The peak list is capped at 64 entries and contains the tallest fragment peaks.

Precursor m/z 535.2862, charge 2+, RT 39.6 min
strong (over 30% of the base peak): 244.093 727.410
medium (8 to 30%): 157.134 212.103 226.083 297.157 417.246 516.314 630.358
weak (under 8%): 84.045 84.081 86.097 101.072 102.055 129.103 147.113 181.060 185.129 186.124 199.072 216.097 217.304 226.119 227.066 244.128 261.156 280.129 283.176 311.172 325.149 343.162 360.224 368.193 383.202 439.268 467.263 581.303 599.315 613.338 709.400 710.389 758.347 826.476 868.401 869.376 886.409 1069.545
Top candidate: ENVPNVGVNK [99%]
Modifications: none
Monoisotopic mass: 1068.5564 Da
Intensity explained: 78%
Backbone bonds with an ion: 8 of 9
Protein match: Biliverdin reductase A (BLVRA, P53004)
Taxon: Homo sapiens
Observed mass: 1068.558 Da
Residues the ladder does not order: E1-N2
Fragment assignments:
727.410 → y7
244.093 → b2
226.083 → b2-18
417.246 → y4
630.358 → y6
212.103 → int PN
516.314 → y5
710.389 → y7-17
467.263 → int PNVGV
826.476 → y8
261.156 → y2
84.045 → E-18 immonium
311.172 → int NVP
368.193 → int PNVG
102.055 → a1
129.103 → y1-18
216.097 → a2
147.113 → y1
581.303 → int PNVGVN
343.162 → b3
325.149 → b3-18
227.066 → b2-17
244.128 → y2-17
84.081 → K-17 immonium
360.224 → y3

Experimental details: The sample derives from Homo sapiens. Experimental condition: extract: MHC class I immunoprecipitated peptides. The samples were not digested with a protease. For these measurements the instrument was orbitrap.